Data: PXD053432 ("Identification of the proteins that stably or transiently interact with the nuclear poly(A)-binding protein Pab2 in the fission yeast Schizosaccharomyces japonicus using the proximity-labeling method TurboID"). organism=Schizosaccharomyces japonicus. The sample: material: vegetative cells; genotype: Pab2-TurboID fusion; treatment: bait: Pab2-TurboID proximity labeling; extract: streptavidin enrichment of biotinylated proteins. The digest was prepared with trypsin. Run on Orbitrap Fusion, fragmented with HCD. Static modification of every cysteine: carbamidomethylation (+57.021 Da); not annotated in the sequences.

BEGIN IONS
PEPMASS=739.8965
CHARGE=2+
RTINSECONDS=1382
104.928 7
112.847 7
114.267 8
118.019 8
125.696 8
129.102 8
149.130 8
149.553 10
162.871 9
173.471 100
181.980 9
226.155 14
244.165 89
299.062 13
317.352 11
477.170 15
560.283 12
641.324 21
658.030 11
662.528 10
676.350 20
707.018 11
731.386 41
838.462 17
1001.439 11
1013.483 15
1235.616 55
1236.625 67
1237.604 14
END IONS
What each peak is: 129.102 = y1-H2O | 226.155 = b2 | 244.165 = y2 | 641.324 = y6 | 731.386 = precursor-NH3++ | 838.462 = b7 | 1235.616 = b11 | 1236.625 = b11 13C
Best match: KPLQLEEPANDPK - fairly high
Modifications: none | Calculated mass: 1477.7777 Da | Mass error: +0.5 ppm | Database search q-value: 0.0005 | Precursor neutral mass: 1477.778 Da | Residues the ladder does not order: K1-P2, L3-E7, P8-D11, P12-K13